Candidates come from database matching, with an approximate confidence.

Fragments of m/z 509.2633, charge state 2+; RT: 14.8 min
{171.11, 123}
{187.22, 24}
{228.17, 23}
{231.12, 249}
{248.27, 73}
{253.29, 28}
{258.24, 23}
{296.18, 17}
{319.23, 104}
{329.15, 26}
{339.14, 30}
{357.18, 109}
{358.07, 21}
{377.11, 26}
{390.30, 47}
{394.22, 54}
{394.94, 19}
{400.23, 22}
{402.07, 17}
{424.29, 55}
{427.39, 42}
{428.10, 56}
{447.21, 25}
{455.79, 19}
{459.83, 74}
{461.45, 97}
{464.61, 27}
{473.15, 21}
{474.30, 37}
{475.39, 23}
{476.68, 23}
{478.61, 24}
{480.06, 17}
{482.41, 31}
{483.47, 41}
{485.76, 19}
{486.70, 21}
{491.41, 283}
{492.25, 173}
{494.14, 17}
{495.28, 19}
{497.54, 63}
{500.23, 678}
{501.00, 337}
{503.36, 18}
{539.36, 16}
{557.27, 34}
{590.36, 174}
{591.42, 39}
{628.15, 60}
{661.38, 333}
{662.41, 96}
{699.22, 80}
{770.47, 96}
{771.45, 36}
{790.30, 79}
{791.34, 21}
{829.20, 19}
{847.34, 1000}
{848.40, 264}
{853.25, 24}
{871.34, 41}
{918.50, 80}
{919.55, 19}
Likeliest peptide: VAGEAEAAATK [0.99]
Molecular formula: C42H72N12O17 | Mass error: -1.8 ppm | Bond coverage: 10 of 10 | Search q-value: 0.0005 | Protein: Flotillin (SAMN02745229_00320, A0A1M5QHN4) | Location: 358-368 | Taxon: Butyrivibrio fibrisolvens
Peak annotations: 847.34: y9, 500.23: p-18^2, 661.38: y7, 848.40: y9 M+1, 231.12: y2-17 or y5^2, 590.36: y6, 171.11: b2, 357.18: b4, 319.23: y3, 461.45: y5, 662.41: y7 M+1, 770.47: b9, 699.22: b8, 918.50: y10, 790.30: y8, 248.27: y2, 428.10: b5, 390.30: y4, 871.34: b10, 591.42: y6 M+1, 771.45: b9 M+1, 557.27: b6, 339.14: b4-18, 329.15: a4, 228.17: b3, 400.23: a5, 358.07: b4 M+1, 791.34: y8 M+1, 919.55: y10 M+1

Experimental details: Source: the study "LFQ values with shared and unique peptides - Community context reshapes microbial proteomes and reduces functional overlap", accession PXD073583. Synthetic consortia of gut-derived bacteria were grown as single cultures, pairwise cultures and four-member communities in YCFA medium with wheat straw fiber or fructose as the carbon source. Proteomes of cell pellets and supernatants were profiled to test how community partners, versus carbon source, shape each species' protein abundance and functional overlap. Sample details: medium: YCFA medium. Digestion was done with trypsin. The experiment used CID for fragmentation. Low-resolution MS/MS; allow 0.5 m/z on fragment masses.